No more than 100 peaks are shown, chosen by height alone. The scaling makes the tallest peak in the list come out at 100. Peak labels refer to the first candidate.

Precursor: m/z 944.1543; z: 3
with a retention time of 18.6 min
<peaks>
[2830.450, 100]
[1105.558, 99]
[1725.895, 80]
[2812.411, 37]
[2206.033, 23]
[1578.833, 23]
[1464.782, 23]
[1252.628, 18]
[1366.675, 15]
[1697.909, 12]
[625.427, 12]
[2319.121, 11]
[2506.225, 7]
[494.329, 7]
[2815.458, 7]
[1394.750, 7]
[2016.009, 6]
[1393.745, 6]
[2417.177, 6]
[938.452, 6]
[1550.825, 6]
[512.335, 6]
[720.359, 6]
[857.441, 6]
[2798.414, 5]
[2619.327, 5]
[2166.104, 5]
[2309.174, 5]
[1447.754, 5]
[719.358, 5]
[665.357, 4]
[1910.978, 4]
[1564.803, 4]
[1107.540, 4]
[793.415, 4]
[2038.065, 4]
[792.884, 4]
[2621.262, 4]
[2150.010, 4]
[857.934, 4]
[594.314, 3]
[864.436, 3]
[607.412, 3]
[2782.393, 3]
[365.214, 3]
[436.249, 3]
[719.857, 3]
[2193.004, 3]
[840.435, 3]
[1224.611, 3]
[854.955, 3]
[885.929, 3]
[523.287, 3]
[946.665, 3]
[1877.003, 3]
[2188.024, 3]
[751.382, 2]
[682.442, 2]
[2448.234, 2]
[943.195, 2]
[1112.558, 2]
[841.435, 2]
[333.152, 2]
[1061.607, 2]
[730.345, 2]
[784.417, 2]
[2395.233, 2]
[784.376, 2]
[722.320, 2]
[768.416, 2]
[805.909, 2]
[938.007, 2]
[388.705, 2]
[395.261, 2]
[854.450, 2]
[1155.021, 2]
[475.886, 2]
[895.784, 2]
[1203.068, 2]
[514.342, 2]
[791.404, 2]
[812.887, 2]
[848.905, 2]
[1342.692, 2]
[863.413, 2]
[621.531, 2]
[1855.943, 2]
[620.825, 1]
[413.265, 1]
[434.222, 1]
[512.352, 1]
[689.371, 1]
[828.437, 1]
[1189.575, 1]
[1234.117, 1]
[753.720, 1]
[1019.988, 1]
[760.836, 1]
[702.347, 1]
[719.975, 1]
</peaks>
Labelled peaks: 365.214 y(3), 436.249 y(4), 523.287 y(5), 594.314 y(6), 665.357 y(7), 793.415 y(8), 1105.558 y(11), 1252.628 y(12), 1366.675 y(13), 719.358 y(14)^2, 792.884 y(15)^2, 2206.033 y(22), 2319.121 y(23), 512.352 b(5), 625.427 b(6), 682.442 b(7), 1061.607 b(10), 1393.745 b(14), 1464.782 b(15), 1578.833 b(16), 1725.895 b(17), 2038.065 b(20), 2166.104 b(21), 2395.233 b(24), 1342.692 b(27)^2, 388.705 y(8)-NH3^2, 784.376 y(15)-NH3^2, 812.887 y(16)-NH3^2, 2188.024 y(22)-H2O, 395.261 b(4)-H2O, 494.329 b(5)-H2O, 607.412 b(6)-H2O, 1447.754 b(15)-NH3, 854.450 b(17)-H2O^2, 854.955 b(17)-NH3^2, 1189.575 b(24)-NH3^2, 2448.234 b(25)-H2O, 1224.611 b(25)-H2O^2, 1697.909 a(17), 2830.450 precursor, 333.152 int(FAN), 719.857 y(14)^2+i, 1394.750 b(14)+i
Possible peptides:
1. VLLSVLGNHQGAGFANFPSQQAASAFAK, probability 99%
Modified residues: none
Elemental formula: C128H196N36O37
Calculated monoisotopic mass: 2829.4562 Da
Precursor mass error: -5.3 ppm
Explained intensity: 72%
Backbone bonds with an ion: 16 of 27
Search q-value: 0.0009
Precursor neutral mass: 2829.441 Da

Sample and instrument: For digestion, trypsin was used. The peptide ions were fragmented by CID; the mass spectrometer was timsTOF Pro.